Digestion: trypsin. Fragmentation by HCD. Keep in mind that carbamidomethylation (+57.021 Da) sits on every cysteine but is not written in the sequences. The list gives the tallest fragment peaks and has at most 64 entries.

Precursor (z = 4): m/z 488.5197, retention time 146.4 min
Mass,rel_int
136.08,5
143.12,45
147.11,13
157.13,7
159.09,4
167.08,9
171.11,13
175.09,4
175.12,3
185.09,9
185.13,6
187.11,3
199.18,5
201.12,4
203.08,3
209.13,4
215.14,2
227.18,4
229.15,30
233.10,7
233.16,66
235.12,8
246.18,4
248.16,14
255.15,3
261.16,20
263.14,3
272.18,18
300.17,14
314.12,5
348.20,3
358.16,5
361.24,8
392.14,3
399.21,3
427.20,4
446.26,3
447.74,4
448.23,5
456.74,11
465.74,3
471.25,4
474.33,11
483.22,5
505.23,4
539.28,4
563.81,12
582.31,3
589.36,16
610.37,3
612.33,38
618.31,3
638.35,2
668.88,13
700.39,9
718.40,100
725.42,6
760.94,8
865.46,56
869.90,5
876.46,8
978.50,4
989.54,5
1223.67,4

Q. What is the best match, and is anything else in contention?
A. {"GLEMALLPHLHEHNLVK": "99%"}

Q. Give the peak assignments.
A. 143.12 (a2), 147.11 (y1), 171.11 (b2), 229.15 (y2-NH3), 246.18 (y2), 348.20 (internal-LPH), 446.26 (y11+++), 563.81 (y9++), 610.37 (y5), 612.33 (y10++), 668.88 (y11++), 725.42 (y12++), 760.94 (y13++), 876.46 (y7), 989.54 (y8), 1223.67 (y10)

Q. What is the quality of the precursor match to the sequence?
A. We calculate m/z 488.5200, so the error is -0.6 ppm.

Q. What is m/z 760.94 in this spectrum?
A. It is y13++ at m/z 760.94: the last 13 residues (ALLPHLHEHNLVK), charge 2+.

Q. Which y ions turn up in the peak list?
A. y1, y2, y5, y7, y8, y9, y10, y11, y12 and y13.